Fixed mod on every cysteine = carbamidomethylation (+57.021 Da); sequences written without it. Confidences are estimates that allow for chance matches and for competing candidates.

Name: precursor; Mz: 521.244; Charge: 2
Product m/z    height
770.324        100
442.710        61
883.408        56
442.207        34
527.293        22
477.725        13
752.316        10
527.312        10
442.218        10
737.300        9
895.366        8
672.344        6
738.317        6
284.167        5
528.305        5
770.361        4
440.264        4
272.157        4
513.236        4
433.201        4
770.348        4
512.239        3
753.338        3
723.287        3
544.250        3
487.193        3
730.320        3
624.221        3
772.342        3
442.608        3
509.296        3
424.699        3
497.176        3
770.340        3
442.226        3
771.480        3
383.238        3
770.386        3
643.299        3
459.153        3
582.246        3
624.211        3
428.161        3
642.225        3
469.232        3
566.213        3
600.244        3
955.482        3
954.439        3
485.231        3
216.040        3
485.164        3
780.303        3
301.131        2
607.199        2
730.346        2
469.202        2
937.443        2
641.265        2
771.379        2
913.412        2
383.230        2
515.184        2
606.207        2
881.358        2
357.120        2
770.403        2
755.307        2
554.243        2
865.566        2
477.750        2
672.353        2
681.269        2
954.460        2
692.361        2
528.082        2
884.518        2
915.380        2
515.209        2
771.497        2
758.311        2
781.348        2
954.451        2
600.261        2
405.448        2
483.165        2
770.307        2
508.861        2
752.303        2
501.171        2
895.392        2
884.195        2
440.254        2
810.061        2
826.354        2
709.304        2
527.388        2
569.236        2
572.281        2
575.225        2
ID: SALY(ph)SGVHK
Certainty: 0.99
Modifications: phosphorylation on Y4
Molecular formula: C43H69N12O16P
Theoretical neutral mass: 1040.4692 Da
Explained intensity: 51%
Bond coverage: 8 of 8
Species: Homo sapiens
Neutral mass: 1040.473 Da
Residues whose order the peaks leave open: none
Assigned peaks: imm Y(ph) (216.040); b3 (272.157); y2 (284.167); int. LY(ph) (357.120); y3 (383.238); y7-H2O++ (433.201); y4 (440.264); y7++ (442.207); y8++ (477.725); a4 (487.193); b4-H2O (497.176); int. LY(ph)SG (501.171); prec-H2O++ (512.239); b4 (515.184); y5 (527.293); a7 (730.320); y6-H2O (752.316); b7 (758.311); y6 (770.324); y7 (883.408); b8 (895.366); y8 (954.439)

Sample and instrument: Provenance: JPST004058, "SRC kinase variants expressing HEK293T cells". The sample is from Homo sapiens. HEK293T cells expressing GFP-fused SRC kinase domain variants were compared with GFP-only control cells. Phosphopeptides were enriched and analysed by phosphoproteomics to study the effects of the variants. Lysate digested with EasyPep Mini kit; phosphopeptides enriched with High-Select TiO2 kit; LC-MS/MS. The sample: strain: HEK293T; material: cell lysate; extract: TiO2 phosphopeptide enrichment. Digest: trypsin.